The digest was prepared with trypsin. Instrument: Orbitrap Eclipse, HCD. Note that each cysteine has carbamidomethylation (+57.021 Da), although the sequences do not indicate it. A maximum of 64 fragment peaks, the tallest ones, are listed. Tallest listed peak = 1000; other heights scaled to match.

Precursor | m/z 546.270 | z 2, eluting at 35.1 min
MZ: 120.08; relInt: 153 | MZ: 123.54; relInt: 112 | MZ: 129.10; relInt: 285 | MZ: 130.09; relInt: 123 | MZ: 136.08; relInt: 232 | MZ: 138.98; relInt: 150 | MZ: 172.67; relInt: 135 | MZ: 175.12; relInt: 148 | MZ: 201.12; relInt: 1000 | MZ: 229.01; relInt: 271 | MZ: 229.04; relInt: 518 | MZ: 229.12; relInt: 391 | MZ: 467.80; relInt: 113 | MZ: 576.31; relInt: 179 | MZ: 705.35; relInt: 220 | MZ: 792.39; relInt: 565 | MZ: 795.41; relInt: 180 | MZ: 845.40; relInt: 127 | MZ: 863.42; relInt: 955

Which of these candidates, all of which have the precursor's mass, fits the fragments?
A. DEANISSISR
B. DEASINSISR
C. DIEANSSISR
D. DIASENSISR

D: DIASENSISR.

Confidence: 0.99
Fragment assignments: 175.12: y1 | 576.31: y5 | 705.35: y6 | 792.39: y7 | 863.42: y8 | 229.12: b2 | 845.40: y8-H2O | 201.12: a2